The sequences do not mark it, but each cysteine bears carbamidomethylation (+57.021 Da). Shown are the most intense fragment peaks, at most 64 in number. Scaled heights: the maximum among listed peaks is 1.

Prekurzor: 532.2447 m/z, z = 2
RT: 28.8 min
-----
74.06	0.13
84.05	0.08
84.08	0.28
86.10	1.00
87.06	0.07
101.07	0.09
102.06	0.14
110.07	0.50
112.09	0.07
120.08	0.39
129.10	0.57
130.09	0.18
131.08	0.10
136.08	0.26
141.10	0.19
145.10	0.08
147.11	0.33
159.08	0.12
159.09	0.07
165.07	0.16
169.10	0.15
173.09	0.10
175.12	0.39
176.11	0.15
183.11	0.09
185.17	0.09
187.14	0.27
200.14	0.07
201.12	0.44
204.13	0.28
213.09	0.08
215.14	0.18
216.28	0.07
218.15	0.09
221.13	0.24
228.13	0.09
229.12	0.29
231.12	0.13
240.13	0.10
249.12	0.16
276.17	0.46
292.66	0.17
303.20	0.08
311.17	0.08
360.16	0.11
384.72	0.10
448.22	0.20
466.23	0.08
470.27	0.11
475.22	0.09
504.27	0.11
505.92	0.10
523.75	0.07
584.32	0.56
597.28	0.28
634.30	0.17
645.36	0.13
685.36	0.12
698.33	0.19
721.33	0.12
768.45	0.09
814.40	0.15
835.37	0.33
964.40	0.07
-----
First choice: VENSWGDTR, 0.99
Mods: none
Molecular formula: C44H66N14O17
Theoretical neutral mass: 1062.4730 Da
Explained intensity: 24%
From protein: bleomycin hydrolase (Esi_0053_0069, D8LPS2)
Residues: 400-408
Observed mass: 1062.475 Da
Order taken from the database: V1-E2, G6-D7
Fragment matches: T immonium at 74.06, E-18 immonium at 84.05, N immonium at 87.06, E immonium at 102.06, R-17 immonium at 112.09, W immonium at 159.09, y1 at 175.12, a2 at 201.12, b2 at 229.12, y2 at 276.17, y4 at 448.22, y5 at 634.30, y6 at 721.33, y7 at 835.37

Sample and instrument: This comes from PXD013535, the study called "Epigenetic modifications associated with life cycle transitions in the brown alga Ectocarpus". Sample origin: Ectocarpus siliculosus. Conditions of this sample: strain: Ec32; material: histones from isolated nuclei; extract: acid-extracted histones, SDS-PAGE gel band, protease digest. Proteins were cut into peptides with trypsin. Measured on Q Exactive HF-X (HCD).